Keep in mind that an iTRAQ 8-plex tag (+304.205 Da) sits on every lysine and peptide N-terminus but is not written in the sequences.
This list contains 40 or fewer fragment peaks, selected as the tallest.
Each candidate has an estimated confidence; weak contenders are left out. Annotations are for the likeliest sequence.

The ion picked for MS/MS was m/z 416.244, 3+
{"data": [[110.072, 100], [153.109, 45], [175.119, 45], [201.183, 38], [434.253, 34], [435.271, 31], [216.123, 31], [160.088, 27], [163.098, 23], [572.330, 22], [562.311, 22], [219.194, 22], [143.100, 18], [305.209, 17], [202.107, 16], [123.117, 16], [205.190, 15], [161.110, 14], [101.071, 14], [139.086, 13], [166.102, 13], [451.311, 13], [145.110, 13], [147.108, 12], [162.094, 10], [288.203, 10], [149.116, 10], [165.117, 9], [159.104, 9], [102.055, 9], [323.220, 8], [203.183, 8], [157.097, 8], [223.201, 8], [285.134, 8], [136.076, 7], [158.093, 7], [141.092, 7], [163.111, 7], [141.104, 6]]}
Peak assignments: 175.119 y1 +R, 288.203 y2 +I, 435.271 y3 +F, 572.330 y4 +H, 434.253 b1 +E, 562.311 b2 +Q, 158.093 y1-NH3, 101.071 imm. Q, 102.055 imm. E, 110.072 imm. H
Peptide: EQLHFIR, high
Theoretical neutral mass: 1245.7137 Da
Bond coverage: 6 of 6
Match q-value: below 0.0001
Protein match: Cytochrome c oxidase assembly factor 3 (A0A3Q1G721)
Protein's organism: Acanthochromis polyacanthus
Precursor neutral mass: 1245.710 Da
Stretches of unproven order: none

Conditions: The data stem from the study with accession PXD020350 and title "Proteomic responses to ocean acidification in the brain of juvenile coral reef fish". Material from Acanthochromis polyacanthus was analysed. Sample details: material: whole brain; time: juvenile, 5 weeks old; extract: protein, tryptic peptides, SCX fractionated; mixed channels: control and elevated CO2 (short-term, long-term, inter-generational) for sensitive and tolerant parental phenotypes. Proteins were proteolysed with trypsin. What were the spectra measured on? Q Exactive HF.